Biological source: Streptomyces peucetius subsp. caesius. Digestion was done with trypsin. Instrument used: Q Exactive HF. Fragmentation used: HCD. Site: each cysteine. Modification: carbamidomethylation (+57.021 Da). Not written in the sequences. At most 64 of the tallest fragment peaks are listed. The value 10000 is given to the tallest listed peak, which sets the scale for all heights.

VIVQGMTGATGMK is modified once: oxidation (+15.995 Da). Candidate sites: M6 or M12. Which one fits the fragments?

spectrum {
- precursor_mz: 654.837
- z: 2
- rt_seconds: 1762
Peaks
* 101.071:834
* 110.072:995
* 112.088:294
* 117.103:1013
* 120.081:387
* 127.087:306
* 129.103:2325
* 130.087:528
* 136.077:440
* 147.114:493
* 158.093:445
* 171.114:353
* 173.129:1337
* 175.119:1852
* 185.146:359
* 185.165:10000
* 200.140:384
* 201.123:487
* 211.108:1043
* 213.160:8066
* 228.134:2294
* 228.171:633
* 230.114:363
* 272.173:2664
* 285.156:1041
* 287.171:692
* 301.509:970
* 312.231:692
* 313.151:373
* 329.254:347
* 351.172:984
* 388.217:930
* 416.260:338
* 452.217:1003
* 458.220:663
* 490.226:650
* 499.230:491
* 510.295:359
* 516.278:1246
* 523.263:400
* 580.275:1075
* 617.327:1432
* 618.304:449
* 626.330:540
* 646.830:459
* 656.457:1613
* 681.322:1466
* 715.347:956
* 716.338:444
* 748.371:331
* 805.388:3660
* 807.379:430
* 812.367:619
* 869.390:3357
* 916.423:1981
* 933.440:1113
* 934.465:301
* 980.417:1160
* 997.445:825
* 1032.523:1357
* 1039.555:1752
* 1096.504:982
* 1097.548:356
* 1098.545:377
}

The answer is M12, corresponding to VIVQGMTGATGM(+15.99)K. The site that agrees with y4 at 452.217, y6 at 580.275 and y7 at 681.322 is M12 and not M6.

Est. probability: 0.99
Ions assigned: 147.114 (y1), 351.172 (y3), 452.217 (y4), 523.263 (y5), 580.275 (y6), 681.322 (y7), 812.367 (y8), 869.390 (y9), 997.445 (y10), 499.230 (y10(2+)), 1096.504 (y11), 213.160 (b2), 312.231 (b3), 129.103 (y1-18), 130.087 (y1-17), 287.171 (y3-64), 388.217 (y4-64), 516.278 (y6-64), 617.327 (y7-64), 748.371 (y8-64), 805.388 (y9-64), 980.417 (y10-17), 490.226 (y10-18(2+)), 1032.523 (y11-64), 185.165 (a2), 200.140 (int VQ-28), 228.134 (int VQ), 230.114 (int TGA), 285.156 (int VQG), 101.071 (immonium Q)